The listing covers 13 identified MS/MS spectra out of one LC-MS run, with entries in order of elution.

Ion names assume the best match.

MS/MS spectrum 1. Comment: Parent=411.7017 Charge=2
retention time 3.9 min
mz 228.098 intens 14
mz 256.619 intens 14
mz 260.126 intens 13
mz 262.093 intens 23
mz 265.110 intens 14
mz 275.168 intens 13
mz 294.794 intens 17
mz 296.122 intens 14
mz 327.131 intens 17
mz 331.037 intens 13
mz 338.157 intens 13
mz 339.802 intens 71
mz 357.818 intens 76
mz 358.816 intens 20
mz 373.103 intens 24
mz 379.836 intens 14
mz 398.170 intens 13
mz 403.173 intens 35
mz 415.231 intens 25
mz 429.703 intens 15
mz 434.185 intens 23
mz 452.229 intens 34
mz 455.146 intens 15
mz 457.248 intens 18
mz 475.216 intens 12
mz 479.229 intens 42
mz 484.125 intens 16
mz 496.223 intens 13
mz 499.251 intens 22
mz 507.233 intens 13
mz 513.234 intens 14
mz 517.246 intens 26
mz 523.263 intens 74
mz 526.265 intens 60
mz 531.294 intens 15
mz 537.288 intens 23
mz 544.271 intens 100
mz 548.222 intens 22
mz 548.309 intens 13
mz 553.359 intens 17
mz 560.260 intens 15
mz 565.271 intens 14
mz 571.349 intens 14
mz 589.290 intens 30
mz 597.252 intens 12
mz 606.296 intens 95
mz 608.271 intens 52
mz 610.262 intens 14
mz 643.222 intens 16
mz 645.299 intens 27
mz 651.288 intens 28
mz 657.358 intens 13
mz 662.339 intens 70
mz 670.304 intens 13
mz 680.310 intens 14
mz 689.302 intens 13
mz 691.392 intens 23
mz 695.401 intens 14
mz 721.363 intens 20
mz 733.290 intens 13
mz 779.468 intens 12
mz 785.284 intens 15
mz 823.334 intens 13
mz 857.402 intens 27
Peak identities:
275.168	y3
479.229	y5
608.271	y6
721.363	y7
415.231	y5-CH4SO
544.271	y6-CH4SO
296.122	y6-NH3++
657.358	y7-CH4SO
Peptide: TLEGM[+15.9949]GAK (confidence 0.90)
Observed mass: 821.389 Da

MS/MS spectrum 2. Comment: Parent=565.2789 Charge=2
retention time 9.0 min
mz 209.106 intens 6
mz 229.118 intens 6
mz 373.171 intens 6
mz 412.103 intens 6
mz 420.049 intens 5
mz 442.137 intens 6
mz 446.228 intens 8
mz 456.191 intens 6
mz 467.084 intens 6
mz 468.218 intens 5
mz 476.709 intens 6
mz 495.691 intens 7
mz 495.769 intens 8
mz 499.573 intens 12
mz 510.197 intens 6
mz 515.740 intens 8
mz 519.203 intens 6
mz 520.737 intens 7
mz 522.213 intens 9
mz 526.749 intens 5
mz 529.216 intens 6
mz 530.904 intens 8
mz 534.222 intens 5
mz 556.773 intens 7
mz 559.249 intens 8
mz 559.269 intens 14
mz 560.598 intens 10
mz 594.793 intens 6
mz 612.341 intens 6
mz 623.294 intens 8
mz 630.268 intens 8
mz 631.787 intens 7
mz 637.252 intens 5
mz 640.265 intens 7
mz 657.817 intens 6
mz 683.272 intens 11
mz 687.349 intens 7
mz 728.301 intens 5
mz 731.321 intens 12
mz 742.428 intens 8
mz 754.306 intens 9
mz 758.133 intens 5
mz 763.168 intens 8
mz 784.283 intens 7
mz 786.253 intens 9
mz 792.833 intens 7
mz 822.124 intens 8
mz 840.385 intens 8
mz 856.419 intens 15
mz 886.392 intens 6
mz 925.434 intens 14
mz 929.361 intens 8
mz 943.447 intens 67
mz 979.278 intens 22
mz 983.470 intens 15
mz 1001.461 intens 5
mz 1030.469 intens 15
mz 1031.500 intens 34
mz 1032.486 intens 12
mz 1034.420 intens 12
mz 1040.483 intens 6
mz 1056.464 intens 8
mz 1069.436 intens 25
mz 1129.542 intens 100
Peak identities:
612.341	y6
856.419	y8
943.447	y9
1030.469	y10
515.740	y10++
925.434	y9-H2O
556.773	precursor-NH3++
1129.542	precursor
Peptide: VSSDEVHAASK (confidence 0.90)
Source protein: Beta-glucosidase (SAMN05444388_11731, A0A1M5VF66); Observed mass: 1128.543 Da

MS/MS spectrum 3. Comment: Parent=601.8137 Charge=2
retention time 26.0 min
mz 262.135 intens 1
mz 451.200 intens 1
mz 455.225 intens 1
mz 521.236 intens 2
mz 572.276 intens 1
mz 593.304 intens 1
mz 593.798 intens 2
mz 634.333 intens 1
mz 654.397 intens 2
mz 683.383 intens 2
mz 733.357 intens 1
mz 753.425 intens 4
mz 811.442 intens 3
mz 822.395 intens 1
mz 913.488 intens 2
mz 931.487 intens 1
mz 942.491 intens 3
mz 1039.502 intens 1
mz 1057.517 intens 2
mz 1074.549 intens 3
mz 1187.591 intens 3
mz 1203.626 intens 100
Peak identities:
262.135	y2
521.236	y5
634.333	y6
931.487	y9
753.425	b7
913.488	y9-H2O
455.225	b4-NH3
1039.502	b10-NH3
593.304	precursor-NH3++
Peptide: RDLSPLAGMDK (confidence 0.90)
Source protein: Small ribosomal subunit protein uS3 (rpsC, A5FMZ4); Observed mass: 1201.613 Da

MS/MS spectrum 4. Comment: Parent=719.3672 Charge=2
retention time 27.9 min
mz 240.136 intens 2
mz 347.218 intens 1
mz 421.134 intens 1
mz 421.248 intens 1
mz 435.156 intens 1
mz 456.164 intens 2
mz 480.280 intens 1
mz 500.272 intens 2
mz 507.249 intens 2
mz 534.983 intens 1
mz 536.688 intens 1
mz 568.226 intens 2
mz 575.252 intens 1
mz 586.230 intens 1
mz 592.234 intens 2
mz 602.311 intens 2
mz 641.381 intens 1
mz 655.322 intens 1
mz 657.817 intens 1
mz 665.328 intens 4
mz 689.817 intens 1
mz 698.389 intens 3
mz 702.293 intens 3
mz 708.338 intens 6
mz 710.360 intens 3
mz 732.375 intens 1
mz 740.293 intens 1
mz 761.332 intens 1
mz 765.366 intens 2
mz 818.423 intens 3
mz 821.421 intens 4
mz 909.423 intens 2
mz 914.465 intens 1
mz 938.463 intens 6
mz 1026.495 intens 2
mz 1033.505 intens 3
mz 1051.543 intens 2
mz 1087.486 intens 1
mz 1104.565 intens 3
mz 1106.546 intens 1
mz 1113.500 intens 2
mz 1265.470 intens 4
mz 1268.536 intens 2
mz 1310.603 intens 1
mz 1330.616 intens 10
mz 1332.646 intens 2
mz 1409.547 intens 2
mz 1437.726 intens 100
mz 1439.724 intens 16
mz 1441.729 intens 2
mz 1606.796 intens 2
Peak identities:
665.328	y5
938.463	y8
1051.543	y9
655.322	y11++
500.272	b4
240.136	b2-H2O
710.360	precursor-H2O++
1437.726	precursor
Peptide: KEEITATEDVFR (confidence 0.90)
Source protein: Microbial-type PARG catalytic domain-containing protein (Fjoh_0754, A5FLY2); Observed mass: 1436.720 Da

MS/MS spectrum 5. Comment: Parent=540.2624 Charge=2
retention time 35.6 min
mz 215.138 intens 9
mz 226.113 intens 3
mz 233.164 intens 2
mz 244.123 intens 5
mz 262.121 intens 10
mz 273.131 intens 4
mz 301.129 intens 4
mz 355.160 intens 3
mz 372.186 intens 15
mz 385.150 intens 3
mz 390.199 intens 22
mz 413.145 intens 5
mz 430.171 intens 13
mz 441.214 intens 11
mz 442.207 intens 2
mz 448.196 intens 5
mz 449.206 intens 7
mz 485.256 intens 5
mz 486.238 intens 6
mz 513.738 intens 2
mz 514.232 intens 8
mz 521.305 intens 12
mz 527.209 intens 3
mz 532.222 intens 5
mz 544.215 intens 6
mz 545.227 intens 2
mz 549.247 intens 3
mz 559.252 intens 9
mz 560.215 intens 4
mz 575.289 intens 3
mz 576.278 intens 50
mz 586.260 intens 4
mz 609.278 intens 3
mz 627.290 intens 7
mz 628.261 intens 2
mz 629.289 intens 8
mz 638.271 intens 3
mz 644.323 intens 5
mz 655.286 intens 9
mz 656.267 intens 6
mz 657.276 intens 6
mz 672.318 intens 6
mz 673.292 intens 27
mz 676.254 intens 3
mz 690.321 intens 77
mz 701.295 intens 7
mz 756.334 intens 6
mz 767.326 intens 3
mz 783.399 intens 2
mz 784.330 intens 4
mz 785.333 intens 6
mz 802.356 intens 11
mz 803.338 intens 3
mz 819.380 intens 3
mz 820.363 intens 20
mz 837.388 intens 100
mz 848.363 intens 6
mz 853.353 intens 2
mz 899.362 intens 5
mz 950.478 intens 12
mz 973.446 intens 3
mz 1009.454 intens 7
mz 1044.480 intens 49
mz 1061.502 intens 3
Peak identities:
576.278	y4
837.388	y6
950.478	y7
390.199	b3
690.321	b5
819.380	b6
559.252	y4-NH3
820.363	y6-NH3
372.186	b3-H2O
486.238	b4-H2O
672.318	b5-H2O
673.292	b5-NH3
802.356	b6-NH3
215.138	a2
262.121	int(FN)
301.129	int(NW)
430.171	int(NWE)
448.196	int(FNW)
544.215	int(NWEN)
Peptide: ELFNWENK (confidence 0.99)
Source protein: Heat shock protein Hsp20 (SAMN05444388_11620, A0A1M5V7A3); Observed mass: 1078.510 Da

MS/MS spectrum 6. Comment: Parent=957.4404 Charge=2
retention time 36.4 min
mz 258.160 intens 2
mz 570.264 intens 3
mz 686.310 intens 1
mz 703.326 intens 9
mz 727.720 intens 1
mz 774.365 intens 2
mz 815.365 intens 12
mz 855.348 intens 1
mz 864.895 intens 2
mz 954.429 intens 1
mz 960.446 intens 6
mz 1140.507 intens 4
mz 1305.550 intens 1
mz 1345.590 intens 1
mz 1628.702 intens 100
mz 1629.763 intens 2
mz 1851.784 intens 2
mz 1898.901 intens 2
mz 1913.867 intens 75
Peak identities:
703.326	y6
774.365	y7
960.446	y8
1345.590	y13
1628.702	y16
855.348	b9
954.429	b10
1140.507	b11
686.310	y6-NH3
258.160	a2
1913.867	precursor
Peptide: WVPGEGGGDVWAPENTDK (confidence 0.90)
Source protein: Iron complex outermembrane recepter protein (SAMN05444388_10372, A0A1M5KGD8); Observed mass: 1912.866 Da

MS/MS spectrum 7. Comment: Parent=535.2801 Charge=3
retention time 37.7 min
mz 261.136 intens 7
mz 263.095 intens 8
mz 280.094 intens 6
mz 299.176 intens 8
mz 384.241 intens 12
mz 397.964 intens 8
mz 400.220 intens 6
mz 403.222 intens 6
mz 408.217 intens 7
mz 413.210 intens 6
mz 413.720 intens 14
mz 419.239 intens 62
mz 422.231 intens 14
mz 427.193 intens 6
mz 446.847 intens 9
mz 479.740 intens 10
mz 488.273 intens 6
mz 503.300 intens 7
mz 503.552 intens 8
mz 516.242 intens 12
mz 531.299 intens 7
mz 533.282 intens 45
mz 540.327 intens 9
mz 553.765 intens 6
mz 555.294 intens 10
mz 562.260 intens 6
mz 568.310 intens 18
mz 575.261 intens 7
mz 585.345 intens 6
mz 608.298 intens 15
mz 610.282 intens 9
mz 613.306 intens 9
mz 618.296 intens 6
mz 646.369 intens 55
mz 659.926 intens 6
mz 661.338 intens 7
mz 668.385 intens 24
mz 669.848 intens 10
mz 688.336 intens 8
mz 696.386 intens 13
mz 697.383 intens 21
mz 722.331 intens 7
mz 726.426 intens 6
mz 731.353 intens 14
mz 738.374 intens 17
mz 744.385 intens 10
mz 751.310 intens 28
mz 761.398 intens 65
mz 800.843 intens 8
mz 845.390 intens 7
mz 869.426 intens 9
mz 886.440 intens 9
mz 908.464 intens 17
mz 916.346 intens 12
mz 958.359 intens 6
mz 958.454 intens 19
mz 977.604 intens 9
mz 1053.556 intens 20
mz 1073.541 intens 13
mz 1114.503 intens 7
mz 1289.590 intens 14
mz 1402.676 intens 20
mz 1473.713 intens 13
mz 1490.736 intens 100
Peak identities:
419.239	y3
533.282	y4
646.369	y5
761.398	y6
908.464	y7
1490.736	y12
384.241	b3
568.310	b5
696.386	b6
422.231	b7++
479.740	b8++
553.765	y9-NH3++
1473.713	y12-NH3
413.720	b7-NH3++
1053.556	b9-H2O
540.327	a5
668.385	a6
688.336	int(PSQFDL)
Peptide: INRPSQFDLNPFR (confidence 0.99)
Observed mass: 1602.818 Da

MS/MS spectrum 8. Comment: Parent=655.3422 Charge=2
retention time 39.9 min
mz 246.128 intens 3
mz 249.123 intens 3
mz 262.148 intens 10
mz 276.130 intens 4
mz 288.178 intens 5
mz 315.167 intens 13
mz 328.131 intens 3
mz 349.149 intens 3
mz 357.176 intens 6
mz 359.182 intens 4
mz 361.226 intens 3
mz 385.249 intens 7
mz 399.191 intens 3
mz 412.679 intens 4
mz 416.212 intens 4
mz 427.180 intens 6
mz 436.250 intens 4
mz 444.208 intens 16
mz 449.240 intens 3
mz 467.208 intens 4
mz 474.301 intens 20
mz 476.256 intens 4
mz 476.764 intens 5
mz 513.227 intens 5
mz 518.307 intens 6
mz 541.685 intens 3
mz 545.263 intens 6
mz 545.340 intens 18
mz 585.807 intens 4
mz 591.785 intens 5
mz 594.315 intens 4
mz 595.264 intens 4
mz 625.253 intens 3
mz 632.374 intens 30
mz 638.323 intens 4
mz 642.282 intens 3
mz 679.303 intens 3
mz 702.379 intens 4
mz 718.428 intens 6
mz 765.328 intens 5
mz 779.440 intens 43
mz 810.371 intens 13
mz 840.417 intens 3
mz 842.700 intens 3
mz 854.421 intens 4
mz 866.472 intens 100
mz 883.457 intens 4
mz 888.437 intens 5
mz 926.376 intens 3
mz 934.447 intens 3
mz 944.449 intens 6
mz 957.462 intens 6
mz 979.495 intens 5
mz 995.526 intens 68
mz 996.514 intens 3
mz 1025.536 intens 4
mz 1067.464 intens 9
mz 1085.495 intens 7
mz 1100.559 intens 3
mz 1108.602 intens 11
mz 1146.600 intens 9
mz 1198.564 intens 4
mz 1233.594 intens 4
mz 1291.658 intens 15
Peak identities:
262.148	y2
361.226	y3
474.301	y4
545.340	y5
632.374	y6
779.440	y7
866.472	y8
995.526	y9
1108.602	y10
315.167	b3
444.208	b4
765.328	b7
427.180	b4-NH3
513.227	b5-H2O
416.212	a4
357.176	int(NLE)
Peptide: SNLESFSALVSR (confidence 0.99)
Source protein: Outer membrane protein, cobalt-zinc-cadmium efflux system (SAMN05444388_11472, A0A1M5UNJ6); Observed mass: 1308.670 Da

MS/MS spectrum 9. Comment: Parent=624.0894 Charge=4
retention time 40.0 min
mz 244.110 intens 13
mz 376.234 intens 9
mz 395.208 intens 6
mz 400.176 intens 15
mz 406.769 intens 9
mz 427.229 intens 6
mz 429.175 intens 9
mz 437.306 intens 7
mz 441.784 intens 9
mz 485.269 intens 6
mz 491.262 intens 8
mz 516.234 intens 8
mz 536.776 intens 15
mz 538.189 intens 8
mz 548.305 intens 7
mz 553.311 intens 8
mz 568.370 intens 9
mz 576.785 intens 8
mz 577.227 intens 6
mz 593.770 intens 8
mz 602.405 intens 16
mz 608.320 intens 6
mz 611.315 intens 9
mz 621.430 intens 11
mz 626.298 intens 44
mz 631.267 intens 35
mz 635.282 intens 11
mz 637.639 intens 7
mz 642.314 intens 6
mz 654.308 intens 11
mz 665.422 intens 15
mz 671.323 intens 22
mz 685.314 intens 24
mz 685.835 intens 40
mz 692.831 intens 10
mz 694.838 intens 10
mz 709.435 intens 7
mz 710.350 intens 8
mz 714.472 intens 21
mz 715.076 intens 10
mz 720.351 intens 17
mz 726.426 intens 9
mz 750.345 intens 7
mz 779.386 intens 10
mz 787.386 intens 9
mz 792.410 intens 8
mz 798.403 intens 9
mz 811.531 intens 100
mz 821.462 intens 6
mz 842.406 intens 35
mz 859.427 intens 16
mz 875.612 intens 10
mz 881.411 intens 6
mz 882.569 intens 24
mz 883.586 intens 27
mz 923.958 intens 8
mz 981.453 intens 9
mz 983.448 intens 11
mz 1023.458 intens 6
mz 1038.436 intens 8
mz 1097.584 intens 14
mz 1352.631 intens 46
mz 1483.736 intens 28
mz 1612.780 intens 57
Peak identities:
714.472	y6
811.531	y7
882.569	y8
441.784	y8++
516.234	b4
631.267	b5
685.314	b12++
1352.631	b12-NH3
881.411	b16-H2O++
665.422	int(PILIID)
Peptide: TREEDPNKVNGEIEAPILIIDK (confidence 0.90)
Observed mass: 2492.328 Da

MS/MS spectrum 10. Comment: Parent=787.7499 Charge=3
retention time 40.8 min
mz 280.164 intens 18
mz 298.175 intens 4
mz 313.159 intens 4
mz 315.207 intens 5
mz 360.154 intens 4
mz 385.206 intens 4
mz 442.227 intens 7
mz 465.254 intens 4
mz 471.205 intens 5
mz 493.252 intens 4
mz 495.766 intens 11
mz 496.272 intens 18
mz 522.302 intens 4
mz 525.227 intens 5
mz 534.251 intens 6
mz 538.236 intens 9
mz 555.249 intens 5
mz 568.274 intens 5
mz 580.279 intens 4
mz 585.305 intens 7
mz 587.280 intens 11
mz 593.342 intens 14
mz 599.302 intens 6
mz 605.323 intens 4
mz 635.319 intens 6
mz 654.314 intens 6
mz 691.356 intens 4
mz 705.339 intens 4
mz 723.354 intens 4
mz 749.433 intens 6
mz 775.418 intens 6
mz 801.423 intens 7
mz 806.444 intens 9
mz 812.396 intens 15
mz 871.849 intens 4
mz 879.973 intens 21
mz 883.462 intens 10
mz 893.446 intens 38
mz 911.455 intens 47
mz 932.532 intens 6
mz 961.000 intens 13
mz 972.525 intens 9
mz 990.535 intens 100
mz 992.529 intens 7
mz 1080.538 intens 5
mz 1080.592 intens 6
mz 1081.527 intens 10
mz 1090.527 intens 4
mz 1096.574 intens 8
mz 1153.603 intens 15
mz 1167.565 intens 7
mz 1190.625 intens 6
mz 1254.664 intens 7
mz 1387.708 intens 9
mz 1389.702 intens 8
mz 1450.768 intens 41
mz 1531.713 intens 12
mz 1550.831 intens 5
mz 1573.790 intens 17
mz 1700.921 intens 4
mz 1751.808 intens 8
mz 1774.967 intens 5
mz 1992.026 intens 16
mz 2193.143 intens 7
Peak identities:
522.302	y4
593.342	y5
749.433	y7
806.444	y8
990.535	y10
495.766	y10++
1153.603	y11
1254.664	y12
1450.768	y14
775.418	y15++
1774.967	y18
587.280	b6
812.396	b9
911.455	b10
972.525	y10-H2O
723.354	b8-H2O
893.446	b10-H2O
1190.625	b13-H2O
883.462	a10
280.164	int(PVT-H2O)
298.175	int(PVT)
Peptide: SAVQNSPGAVPVTYPSGGVAVTFR (confidence 0.90)
Source protein: Iron complex outermembrane recepter protein (SAMN05444388_10524, A0A1M5NJI6); Observed mass: 2360.228 Da
Likely also present: AVEAAYGVTIVSVNTMNVRPDR [z=3] - b5 442.227, y12 1387.708, y15 1700.921, y18 1992.026

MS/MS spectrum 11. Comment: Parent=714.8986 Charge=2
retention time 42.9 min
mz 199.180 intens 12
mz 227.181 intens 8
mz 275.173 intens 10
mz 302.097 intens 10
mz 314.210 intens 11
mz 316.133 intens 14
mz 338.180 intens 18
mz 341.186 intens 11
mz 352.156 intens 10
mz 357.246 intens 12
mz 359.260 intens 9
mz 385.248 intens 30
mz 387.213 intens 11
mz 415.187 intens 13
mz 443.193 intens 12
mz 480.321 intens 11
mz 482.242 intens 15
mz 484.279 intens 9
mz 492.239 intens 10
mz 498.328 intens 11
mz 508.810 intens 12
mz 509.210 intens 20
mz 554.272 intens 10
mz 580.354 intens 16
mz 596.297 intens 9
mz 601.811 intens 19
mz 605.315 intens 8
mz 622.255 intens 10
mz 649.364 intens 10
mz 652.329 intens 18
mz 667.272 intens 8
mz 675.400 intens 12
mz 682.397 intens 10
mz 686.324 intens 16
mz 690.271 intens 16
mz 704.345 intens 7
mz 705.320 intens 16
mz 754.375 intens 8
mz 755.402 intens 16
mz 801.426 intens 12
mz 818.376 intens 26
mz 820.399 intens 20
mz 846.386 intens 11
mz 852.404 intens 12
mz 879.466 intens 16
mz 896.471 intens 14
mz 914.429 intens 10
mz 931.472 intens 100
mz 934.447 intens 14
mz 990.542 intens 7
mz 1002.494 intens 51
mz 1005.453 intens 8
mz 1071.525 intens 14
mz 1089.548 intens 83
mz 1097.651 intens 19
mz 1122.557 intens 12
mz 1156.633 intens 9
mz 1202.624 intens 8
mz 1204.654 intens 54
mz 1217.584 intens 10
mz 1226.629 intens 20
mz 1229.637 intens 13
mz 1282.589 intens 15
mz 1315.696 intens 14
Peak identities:
275.173	y2
704.345	y5
818.376	y6
931.472	y7
1002.494	y8
1089.548	y9
1202.624	y10
601.811	y10++
1315.696	y11
498.328	b5
686.324	y5-H2O
914.429	y7-NH3
1071.525	y9-H2O
480.321	b5-H2O
199.180	a2
314.210	int(LLS)
385.248	int(LLSA)
Peptide: LLLSAINNWEQK (confidence 0.99)
Source protein: Large ribosomal subunit protein uL22 (rplV, A5FMZ5); Observed mass: 1427.783 Da

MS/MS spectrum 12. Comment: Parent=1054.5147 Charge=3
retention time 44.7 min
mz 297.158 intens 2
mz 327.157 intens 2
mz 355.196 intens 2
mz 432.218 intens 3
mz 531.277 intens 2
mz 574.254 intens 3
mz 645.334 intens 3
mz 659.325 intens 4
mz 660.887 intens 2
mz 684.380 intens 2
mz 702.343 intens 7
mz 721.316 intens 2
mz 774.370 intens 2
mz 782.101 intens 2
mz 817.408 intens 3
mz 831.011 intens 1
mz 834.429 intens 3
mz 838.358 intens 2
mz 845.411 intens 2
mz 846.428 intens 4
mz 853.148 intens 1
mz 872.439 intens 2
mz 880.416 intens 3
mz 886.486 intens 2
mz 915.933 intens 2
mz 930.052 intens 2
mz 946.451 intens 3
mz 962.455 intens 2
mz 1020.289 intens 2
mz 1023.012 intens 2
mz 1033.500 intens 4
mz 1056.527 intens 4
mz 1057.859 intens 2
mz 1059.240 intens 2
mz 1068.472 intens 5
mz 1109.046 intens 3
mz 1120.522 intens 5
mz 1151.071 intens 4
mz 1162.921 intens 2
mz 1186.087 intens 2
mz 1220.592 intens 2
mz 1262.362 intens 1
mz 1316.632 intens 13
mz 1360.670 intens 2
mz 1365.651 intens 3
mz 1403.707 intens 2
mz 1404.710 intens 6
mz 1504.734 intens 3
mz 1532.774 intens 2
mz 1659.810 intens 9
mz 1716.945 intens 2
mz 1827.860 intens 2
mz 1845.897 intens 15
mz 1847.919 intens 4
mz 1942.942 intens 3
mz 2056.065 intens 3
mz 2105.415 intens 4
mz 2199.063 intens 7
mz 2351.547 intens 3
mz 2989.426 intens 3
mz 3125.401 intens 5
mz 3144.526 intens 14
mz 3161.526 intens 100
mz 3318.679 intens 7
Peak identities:
432.218	y3
645.334	y5
774.370	y6
845.411	y7
946.451	y8
1033.500	y9
1120.522	y10
1316.632	y12
702.343	y13++
574.254	b5
721.316	b6
962.455	b8
1659.810	b14
1845.897	b16
1942.942	b17
1365.651	b25++
1827.860	b16-H2O
1056.527	b19-NH3++
2199.063	b20-NH3
1186.087	b22-NH3++
3161.526	precursor
355.196	int(PEK)
Peptide: ELAEMFLQDPEKVEVSPVSSTAENVEQR (confidence 0.99)
Observed mass: 3160.522 Da

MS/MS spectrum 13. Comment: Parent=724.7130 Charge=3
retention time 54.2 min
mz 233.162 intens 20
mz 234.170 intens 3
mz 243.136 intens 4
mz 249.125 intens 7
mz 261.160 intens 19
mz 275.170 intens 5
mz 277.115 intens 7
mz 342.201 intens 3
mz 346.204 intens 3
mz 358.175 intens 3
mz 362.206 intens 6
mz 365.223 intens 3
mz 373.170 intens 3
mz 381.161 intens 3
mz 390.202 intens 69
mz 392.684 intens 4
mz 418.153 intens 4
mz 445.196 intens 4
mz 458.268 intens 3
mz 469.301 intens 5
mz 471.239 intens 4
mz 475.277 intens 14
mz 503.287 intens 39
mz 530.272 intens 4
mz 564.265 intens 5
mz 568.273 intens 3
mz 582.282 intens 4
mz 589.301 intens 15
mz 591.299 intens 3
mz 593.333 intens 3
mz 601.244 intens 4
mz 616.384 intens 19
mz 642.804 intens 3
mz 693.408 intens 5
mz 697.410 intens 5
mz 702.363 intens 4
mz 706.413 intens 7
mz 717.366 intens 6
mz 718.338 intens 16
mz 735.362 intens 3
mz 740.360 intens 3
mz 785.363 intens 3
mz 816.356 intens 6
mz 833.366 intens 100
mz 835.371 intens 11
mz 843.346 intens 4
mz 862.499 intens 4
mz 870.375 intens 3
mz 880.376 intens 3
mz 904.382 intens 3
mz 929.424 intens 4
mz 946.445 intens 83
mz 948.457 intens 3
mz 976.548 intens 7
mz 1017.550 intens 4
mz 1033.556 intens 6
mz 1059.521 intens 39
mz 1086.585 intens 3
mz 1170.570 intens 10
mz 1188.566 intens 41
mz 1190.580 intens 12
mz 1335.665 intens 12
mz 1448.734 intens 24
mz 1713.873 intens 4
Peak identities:
593.333	y5
706.413	y6
862.499	y8
976.548	y9
1033.556	y10
735.362	b8
1086.585	y11-H2O
717.366	b8-H2O
1448.734	b16-H2O
Peptide: GATASALYGYLAGNGVLMITTK (confidence 0.90)
Source protein: SusC-like TonB-dependent receptor (Fjoh_0403, A5FMY7); Observed mass: 2171.117 Da

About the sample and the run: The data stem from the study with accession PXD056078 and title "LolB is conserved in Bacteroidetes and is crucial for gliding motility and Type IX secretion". Source species: Flavobacterium johnsoniae. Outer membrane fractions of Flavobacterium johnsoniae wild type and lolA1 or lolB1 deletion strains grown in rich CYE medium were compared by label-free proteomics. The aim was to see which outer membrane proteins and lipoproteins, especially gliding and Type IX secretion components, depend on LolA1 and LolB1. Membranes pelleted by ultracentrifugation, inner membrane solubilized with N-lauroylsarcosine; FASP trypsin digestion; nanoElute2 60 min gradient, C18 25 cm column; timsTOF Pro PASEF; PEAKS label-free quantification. Peptides were generated by digestion with trypsin. Analysis was carried out on timsTOF Pro.